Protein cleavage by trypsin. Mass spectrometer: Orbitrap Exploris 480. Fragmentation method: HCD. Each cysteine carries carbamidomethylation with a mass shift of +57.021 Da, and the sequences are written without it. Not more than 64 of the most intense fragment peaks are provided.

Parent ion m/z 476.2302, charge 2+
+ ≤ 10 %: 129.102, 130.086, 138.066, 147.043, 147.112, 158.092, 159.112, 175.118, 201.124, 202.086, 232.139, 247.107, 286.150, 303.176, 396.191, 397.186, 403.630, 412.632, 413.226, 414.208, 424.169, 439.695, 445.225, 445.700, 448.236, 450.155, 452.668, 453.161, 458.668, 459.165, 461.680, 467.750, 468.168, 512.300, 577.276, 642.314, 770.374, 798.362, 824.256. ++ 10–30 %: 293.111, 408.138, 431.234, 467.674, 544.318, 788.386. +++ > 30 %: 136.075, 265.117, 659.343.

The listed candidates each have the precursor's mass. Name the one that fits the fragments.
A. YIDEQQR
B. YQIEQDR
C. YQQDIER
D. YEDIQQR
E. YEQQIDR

Answer: D
Compare the matched b and y ions: 4 for A, 2 for B, 2 for C, 8 for D and 4 for E.

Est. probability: 99%
Fragment assignments: y1 = 175.118, y2 = 303.176, y3 = 431.234, y4 = 544.318, y5 = 659.343, y6 = 788.386, b2 = 293.111, b3 = 408.138, y1-17 = 158.092, y2-17 = 286.150, y3-18 = 413.226, y3-17 = 414.208, y5-17 = 642.314, y6-18 = 770.374, a2 = 265.117, immonium Y = 136.075